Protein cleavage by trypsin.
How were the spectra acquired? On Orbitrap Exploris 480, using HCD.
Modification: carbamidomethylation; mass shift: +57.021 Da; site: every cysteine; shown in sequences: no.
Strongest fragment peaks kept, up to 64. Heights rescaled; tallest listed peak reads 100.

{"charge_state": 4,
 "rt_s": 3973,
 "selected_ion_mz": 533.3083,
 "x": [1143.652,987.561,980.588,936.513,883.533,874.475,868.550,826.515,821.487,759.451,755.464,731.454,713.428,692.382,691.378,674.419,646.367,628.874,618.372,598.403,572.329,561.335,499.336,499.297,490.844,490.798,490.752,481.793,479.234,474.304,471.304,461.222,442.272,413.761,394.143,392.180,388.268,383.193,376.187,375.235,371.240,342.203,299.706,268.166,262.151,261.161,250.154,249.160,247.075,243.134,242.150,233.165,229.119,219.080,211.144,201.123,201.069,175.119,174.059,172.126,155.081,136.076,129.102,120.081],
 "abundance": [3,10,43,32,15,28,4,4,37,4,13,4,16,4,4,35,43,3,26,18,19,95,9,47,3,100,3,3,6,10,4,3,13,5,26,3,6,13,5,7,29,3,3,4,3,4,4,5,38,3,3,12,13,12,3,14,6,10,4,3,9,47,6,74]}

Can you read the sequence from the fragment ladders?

For the precursor at m/z 533.3083 in charge state 4+, the neutral mass is 2129.204 Da.

y series, read from the C-terminus, beginning at water plus a proton (19.018):
y1 175.119: +156.101 = R
y? 499.336: +324.217 = an unread stretch
y? 598.403: +99.067 = V
y? 713.428: +115.025 = D
y? 826.515: +113.087 = L/I
y? 883.533: +57.018 = G
y? 980.588: +97.055 = P
y? 1143.652: +163.064 = Y
From the final y ion to the full peptide (MH+): 986.56 = an unread stretch

Reading the b ions from the N-terminus, with a proton (1.007) as the start:
b? 371.240: +370.233 = an unread stretch
b? 499.297: +128.057 = Q
b? 646.367: +147.070 = F
b? 759.451: +113.084 = L/I
b? 874.475: +115.024 = D
b? 987.561: +113.086 = L/I

Putting the steps together: [370.233 Da]QFLDLYPGLDV[324.217 Da]R. This is not a full sequence. Read L as L or I.

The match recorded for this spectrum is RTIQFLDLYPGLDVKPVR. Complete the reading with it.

RTI accounts for the 370.233 gap (calc. 370.233).
KPV accounts for the 324.217 gap (calc. 324.216).
The whole peptide comes to 2129.200 Da, against 2129.204 measured.

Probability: 99%
Peak assignments: 120.081 F immonium, 136.076 Y immonium, 155.081 PG internal, 175.119 y1+, 201.123 LD-CO internal, 229.119 LD internal, 233.165 FL-CO internal, 242.150 IQ internal, 250.154 b4++, 261.161 FL internal, 268.166 PGL internal, 299.706 y5++, 342.203 LDL internal, 371.240 b3+, 376.187 FLD internal, 383.193 PGLD internal, 392.180 DLY internal, 413.761 y7++, 442.272 y8++, 471.304 a4+, 481.793 y9-H2O++, 490.798 y9++, 499.297 b4+, 499.336 y4+, 572.329 y10++, 598.403 y5+, 618.372 a5+, 628.874 y11++, 646.367 b5+, 713.428 y6+, 731.454 a6+, 759.451 b6+, 826.515 y7+, 874.475 b7+, 883.533 y8+, 980.588 y9+, 987.561 b8+, 1143.652 y10+
Looks chimeric with: MDFISVISR (2+), giving 247.075 b2+, 262.151 y2+, 375.235 y3+, 394.143 b3+, 474.304 y4+, 561.335 y5+, 674.419 y6+, 821.487 y7+, 936.513 y8+